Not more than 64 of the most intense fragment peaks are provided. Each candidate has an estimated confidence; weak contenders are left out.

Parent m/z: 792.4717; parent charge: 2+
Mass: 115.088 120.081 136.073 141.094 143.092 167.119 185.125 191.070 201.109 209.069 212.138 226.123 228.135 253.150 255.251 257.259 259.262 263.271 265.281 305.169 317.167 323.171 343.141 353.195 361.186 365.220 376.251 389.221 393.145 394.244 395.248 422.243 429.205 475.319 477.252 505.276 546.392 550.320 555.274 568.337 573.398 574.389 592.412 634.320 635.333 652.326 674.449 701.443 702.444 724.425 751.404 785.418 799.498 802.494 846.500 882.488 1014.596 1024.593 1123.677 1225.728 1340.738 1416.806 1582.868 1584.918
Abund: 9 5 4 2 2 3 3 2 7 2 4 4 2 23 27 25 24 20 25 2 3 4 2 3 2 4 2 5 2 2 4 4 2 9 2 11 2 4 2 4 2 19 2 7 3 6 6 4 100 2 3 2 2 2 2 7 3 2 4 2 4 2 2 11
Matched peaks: 323.171 = int QPP, 376.251 = b1+, 475.319 = b2+, 546.392 = a3+, 555.274 = int PQVTE, 574.389 = b3+, 652.326 = int PPQVTE, 674.449 = a4+, 702.444 = b4+, 799.498 = b5+, 882.488 = y8+, 1123.677 = b8+
ID: (+304.21)-AVVQPPQVTEVL (almost certain)
Bonds covered: 6 of 11
Protein: MAP7 domain-containing protein 1 isoform X2 (Map7d1, A0A9J7FCK6)
Protein positions: 830-841
Taxon: Cricetulus griseus
Measured neutral mass: 1582.929 Da
Order taken from the database: P6-V8, T9-L12

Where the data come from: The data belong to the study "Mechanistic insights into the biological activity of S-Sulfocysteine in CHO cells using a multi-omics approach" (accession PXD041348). Sample species: Cricetulus griseus. Recorded for this sample: run type: fraction series; strain: CHO-K1 GS; material: cells; extract: tryptic peptides, high pH reversed-phase fraction; fraction: fraction 2. Enzyme: trypsin. Spectra from timsTOF Pro.